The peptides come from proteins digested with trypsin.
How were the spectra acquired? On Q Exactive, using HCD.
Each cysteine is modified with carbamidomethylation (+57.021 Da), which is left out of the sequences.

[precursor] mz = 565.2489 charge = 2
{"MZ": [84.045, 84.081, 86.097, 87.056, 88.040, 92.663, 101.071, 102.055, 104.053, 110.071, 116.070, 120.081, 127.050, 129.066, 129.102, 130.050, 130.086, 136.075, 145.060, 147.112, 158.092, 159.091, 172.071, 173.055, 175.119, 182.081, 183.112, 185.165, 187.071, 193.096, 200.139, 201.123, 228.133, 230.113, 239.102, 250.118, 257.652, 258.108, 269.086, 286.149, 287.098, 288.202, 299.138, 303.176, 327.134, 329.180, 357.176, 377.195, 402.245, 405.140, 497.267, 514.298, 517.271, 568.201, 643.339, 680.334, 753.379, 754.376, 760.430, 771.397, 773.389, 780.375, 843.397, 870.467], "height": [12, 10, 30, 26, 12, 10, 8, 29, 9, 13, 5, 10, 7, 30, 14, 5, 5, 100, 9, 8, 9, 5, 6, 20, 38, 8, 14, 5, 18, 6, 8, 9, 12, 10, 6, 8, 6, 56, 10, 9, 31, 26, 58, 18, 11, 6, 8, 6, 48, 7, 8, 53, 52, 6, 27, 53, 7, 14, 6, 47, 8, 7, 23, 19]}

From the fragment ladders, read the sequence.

Taking the precursor at m/z 565.2489 with its charge of 2+, we get a neutral mass of 1128.483 Da.

Take water plus a proton (19.018) as the start and read the y series from the C-terminus:
y1 175.119: +156.101 = R
y(n) 303.176: +128.057 = a gap (could be Q, or A + G, in either order)
y(n) 402.245: +99.069 = V
y(n) 517.271: +115.026 = D
y(n) 680.334: +163.063 = Y
y(n) 843.397: +163.063 = Y
Last y ion to whole peptide (MH+): 286.09 = a stretch that the mass alone does not identify

For the b series, read from the N-terminus and start from a proton (1.007):
b2 173.055: +172.048 = a gap (could be D + G, in either order)
b3 287.098: +114.043 = N

Putting the steps together: <172.048>NYYDV<128.057>R. This is not a full sequence.

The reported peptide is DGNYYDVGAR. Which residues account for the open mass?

Gap 172.048 -> DG (172.048)
Gap 128.057 -> GA (128.059)
Calculated mass 1128.484 Da; observed 1128.483 Da.

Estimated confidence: 0.99
Peak annotations: 87.056 Imm-N | 88.040 a1 | 136.075 Imm-Y | 145.060 a2 | 158.092 y1-NH3 | 173.055 b2 | 175.119 y1 | 228.133 VGA internal | 269.086 b3-H2O | 286.149 y3-NH3 | 287.098 b3 | 303.176 y3 | 402.245 y4 | 517.271 y5 | 680.334 y6 | 843.397 y7
Probably co-isolated: AGEVQEPELR (2+, m/z 564.29): 129.066 b2 | 258.108 b3 | 288.202 y2 | 357.176 b4 | 514.298 y4 | 643.339 y5 | 771.397 y6 | 870.467 y7